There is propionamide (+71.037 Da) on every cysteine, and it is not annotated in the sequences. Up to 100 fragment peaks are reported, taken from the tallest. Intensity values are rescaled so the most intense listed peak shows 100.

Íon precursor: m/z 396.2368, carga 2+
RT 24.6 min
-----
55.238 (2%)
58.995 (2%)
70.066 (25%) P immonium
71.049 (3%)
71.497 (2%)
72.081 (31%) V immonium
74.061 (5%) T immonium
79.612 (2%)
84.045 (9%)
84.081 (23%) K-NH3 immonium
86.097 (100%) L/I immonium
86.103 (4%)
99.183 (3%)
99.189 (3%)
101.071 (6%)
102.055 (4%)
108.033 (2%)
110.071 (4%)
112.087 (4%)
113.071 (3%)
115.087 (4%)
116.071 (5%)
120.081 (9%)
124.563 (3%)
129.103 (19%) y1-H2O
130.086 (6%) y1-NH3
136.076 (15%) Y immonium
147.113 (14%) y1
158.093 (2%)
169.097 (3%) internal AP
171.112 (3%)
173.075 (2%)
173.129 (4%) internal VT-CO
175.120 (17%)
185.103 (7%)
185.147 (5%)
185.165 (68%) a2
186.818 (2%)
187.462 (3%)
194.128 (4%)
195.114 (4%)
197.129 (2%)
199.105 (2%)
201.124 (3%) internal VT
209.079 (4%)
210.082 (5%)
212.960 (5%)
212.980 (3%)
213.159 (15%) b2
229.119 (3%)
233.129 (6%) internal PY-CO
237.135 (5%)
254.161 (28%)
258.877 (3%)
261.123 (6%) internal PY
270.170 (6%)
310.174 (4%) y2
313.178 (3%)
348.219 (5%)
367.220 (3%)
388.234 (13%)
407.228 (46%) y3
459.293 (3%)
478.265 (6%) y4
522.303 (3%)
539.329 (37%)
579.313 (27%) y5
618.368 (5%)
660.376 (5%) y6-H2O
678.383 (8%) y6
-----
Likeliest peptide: LVTAPYK, very high, 99%
Modified residues: none
Molecular formula: C38H62N8O10
Monoisotopic mass: 790.4589 Da
Precursor mass error: +0.2 ppm
Cleavages seen: 6 of 6
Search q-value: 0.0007
Neutral mass: 790.459 Da
Order not shown by the fragments: none

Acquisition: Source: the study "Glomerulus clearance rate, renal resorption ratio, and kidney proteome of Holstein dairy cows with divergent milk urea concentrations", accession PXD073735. The sample material stems from Bos taurus. Experimental condition: strain: German Holstein; material: kidney cortex and medulla; medium: total mixed ration, 15% crude protein. Enzymatic digestion was performed using trypsin. Data were collected on Q Exactive HF.